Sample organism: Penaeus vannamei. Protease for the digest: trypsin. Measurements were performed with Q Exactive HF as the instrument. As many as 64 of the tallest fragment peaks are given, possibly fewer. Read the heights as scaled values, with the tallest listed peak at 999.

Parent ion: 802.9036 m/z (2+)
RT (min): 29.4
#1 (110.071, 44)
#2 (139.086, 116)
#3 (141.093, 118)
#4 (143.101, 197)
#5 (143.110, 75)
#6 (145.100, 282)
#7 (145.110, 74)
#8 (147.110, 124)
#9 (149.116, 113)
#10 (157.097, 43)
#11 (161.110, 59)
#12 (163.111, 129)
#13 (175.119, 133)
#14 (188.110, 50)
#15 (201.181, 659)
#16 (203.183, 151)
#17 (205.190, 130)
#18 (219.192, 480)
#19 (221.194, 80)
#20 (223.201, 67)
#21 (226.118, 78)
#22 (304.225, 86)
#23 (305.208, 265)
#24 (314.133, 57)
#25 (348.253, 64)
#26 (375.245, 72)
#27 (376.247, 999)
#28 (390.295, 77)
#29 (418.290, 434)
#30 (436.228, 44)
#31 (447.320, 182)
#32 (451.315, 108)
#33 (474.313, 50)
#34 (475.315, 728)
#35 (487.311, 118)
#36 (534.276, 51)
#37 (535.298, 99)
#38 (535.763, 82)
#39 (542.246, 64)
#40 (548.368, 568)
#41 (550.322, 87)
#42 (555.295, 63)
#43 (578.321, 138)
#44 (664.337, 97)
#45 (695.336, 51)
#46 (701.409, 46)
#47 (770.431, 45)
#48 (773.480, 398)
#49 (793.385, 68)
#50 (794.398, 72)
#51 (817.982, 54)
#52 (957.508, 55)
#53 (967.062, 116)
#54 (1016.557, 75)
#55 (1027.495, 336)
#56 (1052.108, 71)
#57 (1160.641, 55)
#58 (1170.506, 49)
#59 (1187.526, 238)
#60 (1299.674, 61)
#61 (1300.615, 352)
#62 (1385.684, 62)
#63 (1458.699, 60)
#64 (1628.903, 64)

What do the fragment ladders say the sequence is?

From precursor m/z 802.9036 and charge 2+, the neutral mass comes to 1603.793 Da.

y ladder, starting at 19.018 for water plus a proton, read from the C-terminus:
y1 175.119: +156.101 = R
y3 436.228: +261.109 = possibly F + N (order not shown)
y4 535.298: +99.070 = V
y5 664.337: +129.039 = E
y6 793.385: +129.048 = E
y8 1027.495: +234.110 = possibly A + Y, or F + S, or H + P (order not shown)
y9 1187.526: +160.031 = C(+57.02)
Whole peptide (MH+) minus the last y ion: 417.27 = L/I with the terminal +304.21

Here is the b series, read from the N-terminus and starting from a proton (1.007):
b1 418.290: +417.283 = L/I with the terminal +304.21
b2 578.321: +160.031 = C(+57.02)

That gives [iTRAQ8plex]-LC[Carbamidomethyl][234.110 Da]EEV[261.109 Da]R; these steps do not settle the rest. Read L as L or I.

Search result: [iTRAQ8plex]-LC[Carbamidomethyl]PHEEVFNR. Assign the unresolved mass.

234.110 Da is PH, whose residues add up to 234.112.
261.109 Da is FN, whose residues add up to 261.111.
Whole peptide: calculated 1603.808 Da, measured 1603.793.

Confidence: 0.99
Identified fragments:
110.071 imm H
175.119 y1+
390.295 a1+
418.290 b1+
436.228 y3+
535.298 y4+
535.763 b6++
550.322 a2+
578.321 b2+
664.337 y5+
793.385 y6+
794.398 precursor-NH3++
1027.495 y8+
1170.506 y9-NH3+
1187.526 y9+